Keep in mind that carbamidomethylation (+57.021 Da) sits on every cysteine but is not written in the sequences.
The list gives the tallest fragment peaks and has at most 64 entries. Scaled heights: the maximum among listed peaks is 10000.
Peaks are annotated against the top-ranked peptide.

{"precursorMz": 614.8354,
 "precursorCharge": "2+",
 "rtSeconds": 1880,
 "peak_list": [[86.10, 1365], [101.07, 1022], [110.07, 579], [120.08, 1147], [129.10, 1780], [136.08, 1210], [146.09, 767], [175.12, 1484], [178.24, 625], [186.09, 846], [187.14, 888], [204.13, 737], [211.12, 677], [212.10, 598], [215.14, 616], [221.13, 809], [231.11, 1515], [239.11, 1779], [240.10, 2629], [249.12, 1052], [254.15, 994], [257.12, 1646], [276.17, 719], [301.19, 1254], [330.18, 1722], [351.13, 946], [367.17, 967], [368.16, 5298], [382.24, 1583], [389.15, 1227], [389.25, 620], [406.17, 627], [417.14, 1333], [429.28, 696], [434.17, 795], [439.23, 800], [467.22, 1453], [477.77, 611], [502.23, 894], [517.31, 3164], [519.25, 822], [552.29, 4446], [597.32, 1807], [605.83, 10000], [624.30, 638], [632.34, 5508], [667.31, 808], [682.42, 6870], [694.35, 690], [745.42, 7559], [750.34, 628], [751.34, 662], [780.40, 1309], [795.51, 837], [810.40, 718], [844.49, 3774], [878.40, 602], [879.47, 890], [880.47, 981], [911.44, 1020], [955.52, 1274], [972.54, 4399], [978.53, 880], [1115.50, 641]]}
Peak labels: {"imm(L/I)": 86.10, "a1+": 101.07, "y1+": 175.12, "int(LT-CO)": 187.14, "int(LT)": 215.14, "b2-H2O+": 239.11, "b2-NH3+": 240.10, "b2+": 257.12, "y2+": 276.17, "b3-H2O+": 367.17, "b3-NH3+": 368.16, "y3+": 389.25, "b4-NH3+": 467.22, "y8-H2O++": 477.77, "y4+": 517.31, "precursor-H2O++": 605.83, "y5+": 632.34, "b6-H2O+": 694.35, "y6+": 745.42, "y7+": 844.49, "y8-NH3+": 955.52, "y8+": 972.54}
Candidate sequences:
  QQQVIDQLTR (99%)
Mods: none
Formula: C51H89N17O18
Precursor error: -0.7 ppm
Backbone bonds with an ion: 8 of 9
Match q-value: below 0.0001
Precursor neutral mass: 1227.656 Da
Order not fixed by the main ion series: none
Looks chimeric with: FTVVIDPGHGGK/2 at m/z 613.83, with y2+ 204.13, b2+ 249.12, y6+ 552.29, y7+ 667.31, y8+ 780.40, y9+ 879.47, y10+ 978.53

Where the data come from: The sample was prepared from Prevotella intermedia ATCC 25611 = DSM 20706. Sample details: strain: ATCC 25611. The peptides result from digestion with trypsin. Instrument used: Orbitrap Fusion Lumos.